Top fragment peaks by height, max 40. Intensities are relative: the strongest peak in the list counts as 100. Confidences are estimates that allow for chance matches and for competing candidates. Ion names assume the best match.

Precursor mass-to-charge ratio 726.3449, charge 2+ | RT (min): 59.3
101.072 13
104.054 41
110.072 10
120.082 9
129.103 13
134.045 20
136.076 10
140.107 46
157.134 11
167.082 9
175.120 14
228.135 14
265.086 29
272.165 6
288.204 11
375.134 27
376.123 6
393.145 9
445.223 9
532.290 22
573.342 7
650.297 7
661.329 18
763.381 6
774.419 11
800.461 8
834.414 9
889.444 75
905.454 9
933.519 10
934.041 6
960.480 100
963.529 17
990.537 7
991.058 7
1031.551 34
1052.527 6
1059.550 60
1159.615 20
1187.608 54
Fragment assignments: 960.480 b8+, 889.444 b7+, 1059.550 b9+, 1187.608 b10+, 104.054 M immonium, 1031.551 a9+, 265.086 y2+, 375.134 y3-H2O+, 532.290 b4+, 134.045 y1+, 1159.615 a10+, 661.329 b5+, 228.135 internal VQ, 101.072 Q immonium, 774.419 b6+, 120.082 F immonium, 445.223 b7++, 393.145 y3+
Proposed peptide: RFLDELDAVQMD
Confidence: 99%
Modifications: none
Formula: C62H98N16O22S
Calculated monoisotopic mass: 1450.6762 Da
Precursor mass error: -0.7 ppm
Intensity explained: 70%
Protein: DNA-directed RNA polymerases I and III subunit RPAC1 (POLR1C, O15160)

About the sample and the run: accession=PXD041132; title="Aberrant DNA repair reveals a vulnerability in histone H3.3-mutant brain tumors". The biological source of the sample is Homo sapiens. Sample conditions: strain: U2OS; material: cells (histone gel bands from total extract). Digestion was done with trypsin. Acquired on Q Exactive HF with HCD.